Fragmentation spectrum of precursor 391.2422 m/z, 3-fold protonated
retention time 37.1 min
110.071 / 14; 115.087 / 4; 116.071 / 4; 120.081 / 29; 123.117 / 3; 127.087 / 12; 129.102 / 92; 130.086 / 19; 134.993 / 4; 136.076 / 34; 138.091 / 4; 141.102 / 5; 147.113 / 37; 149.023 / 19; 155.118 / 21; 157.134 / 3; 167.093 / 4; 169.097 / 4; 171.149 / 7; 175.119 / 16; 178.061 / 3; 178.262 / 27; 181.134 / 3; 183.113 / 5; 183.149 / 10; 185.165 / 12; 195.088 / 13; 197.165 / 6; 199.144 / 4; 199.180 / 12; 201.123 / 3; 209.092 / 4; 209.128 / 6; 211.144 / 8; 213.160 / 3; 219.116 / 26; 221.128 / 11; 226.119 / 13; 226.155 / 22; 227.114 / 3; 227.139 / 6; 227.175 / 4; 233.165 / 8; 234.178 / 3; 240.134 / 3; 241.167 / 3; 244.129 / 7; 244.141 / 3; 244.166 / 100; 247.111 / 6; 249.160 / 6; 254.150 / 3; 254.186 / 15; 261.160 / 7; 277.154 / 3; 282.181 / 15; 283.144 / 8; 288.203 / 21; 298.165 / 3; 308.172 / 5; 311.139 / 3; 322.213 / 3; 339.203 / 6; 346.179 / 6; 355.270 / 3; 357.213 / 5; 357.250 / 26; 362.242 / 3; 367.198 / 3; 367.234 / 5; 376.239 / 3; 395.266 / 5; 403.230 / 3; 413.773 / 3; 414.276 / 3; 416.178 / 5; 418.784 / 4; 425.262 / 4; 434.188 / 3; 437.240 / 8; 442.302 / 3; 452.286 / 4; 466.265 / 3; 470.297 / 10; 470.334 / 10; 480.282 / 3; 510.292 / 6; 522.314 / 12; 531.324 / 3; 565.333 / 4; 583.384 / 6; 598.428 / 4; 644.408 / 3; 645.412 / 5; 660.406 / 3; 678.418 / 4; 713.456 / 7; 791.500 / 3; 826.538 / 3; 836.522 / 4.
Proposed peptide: M[+15.9949]VVLDKLLPK
Confidence in the match: 0.99
Mods: oxidation on M1 | Chemical formula: C54H98N12O14S | Monoisotopic mass: 1170.7046 Da | Matched intensity: 43% | Bonds covered: 8 of 9 | Protein: SWI/SNF-related matrix-associated actin-dependent regulator of chromatin subfamily A member 5 (SMARCA5, O60264) | Organism: Homo sapiens
Assigned peaks: 147.113 [y1]; 244.166 [y2]; 357.250 [y3]; 470.334 [y4]; 598.428 [y5]; 713.456 [y6]; 826.538 [y7]; 413.773 [y7++]; 247.111 [b2]; 346.179 [b3]; 129.102 [y1-H2O]; 130.086 [y1-NH3]; 226.155 [y2-H2O]; 227.139 [y2-NH3]; 183.113 [b2-CH4SO]; 282.181 [b3-CH4SO]; 395.266 [b4-CH4SO]; 510.292 [b5-CH4SO]; 219.116 [a2]; 355.270 [int(KLL)]; 357.213 [int(LDK)]; 470.297 [int(LDKL)]

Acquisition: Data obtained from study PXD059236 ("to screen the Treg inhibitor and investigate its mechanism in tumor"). Source species: Homo sapiens. 293T-RUNX1-Clu-Myc cells pretreated with MG132 (5 µM, 1 h), then Lac for 6 h; anti-RUNX1 or IgG immunoprecipitation, SDS-PAGE with silver staining, gel strips cut into 2 mm slices, in-gel digestion; Orbitrap Fusion Lumos LC-MS/MS. Sample details: strain: HEK293T expressing RUNX1-Clu-Myc; genotype: overexpression of RUNX1-Clu-Myc; treatment: MG132 then Lanatoside C; dose: MG132 5 µM; time: MG132 1 h, then Lanatoside C 6 h. The proteins had been digested by trypsin. The fragmentation method was HCD, and the measurements were made on Orbitrap Fusion Lumos.